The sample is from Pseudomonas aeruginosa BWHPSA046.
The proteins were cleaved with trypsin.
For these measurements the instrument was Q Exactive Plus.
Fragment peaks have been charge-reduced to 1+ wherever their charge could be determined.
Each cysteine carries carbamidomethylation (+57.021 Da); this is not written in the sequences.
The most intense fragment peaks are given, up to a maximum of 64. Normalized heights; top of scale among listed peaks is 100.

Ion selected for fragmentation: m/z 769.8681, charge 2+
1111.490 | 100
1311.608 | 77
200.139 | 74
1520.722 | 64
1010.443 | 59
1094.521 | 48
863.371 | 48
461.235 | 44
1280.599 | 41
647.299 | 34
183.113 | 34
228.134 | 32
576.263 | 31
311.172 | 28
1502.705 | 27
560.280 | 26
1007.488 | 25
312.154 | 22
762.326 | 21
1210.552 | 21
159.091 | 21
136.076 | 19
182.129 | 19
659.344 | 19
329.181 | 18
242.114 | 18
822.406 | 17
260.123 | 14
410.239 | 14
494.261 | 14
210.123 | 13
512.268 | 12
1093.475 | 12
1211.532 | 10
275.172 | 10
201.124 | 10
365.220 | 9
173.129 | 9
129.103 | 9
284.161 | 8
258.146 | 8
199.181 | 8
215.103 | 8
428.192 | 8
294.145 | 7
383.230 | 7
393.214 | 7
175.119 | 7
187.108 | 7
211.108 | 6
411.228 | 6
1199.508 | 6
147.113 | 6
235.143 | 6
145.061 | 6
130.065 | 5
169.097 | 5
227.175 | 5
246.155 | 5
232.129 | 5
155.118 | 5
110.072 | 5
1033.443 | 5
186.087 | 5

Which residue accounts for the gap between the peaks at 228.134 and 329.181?
Spacing 101.047 -> threonine (T), residue mass 101.048.

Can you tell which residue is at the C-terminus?
Lysine, symbol K.

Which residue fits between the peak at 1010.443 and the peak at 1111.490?
That is a gap of 101.047, so it matches threonine (T) (residue mass 101.048).

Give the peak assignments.
147.113	y1
275.172	y2
461.235	y4
576.263	y5
647.299	y6
762.326	y7
863.371	y8
1010.443	y9
1111.490	y10
1210.552	y11
1311.608	y12
228.134	b2
329.181	b3
129.103	y1-H2O
258.146	y2-NH3
1093.475	y10-H2O
210.123	b2-H2O
211.108	b2-NH3
311.172	b3-H2O
312.154	b3-NH3
410.239	b4-H2O
411.228	b4-NH3
512.268	b5-NH3
659.344	b6-NH3
200.139	a2
173.129	int(VT-CO)
183.113	int(VT-H2O)
201.124	int(VT)

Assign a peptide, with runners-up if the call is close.
1. QVTVTFTDAN(deam)GEQK | 0.99

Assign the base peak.
Peak at m/z 1111.490, assigned y10: the last 10 residues (TFTDANGEQK), charge 1+.

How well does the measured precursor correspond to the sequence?
The m/z should be 769.8703 in theory, so the error is -2.8 ppm.

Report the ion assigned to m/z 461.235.
The annotation at m/z 461.235 is y4, which stands for the last 4 residues (GEQK), charge 1+.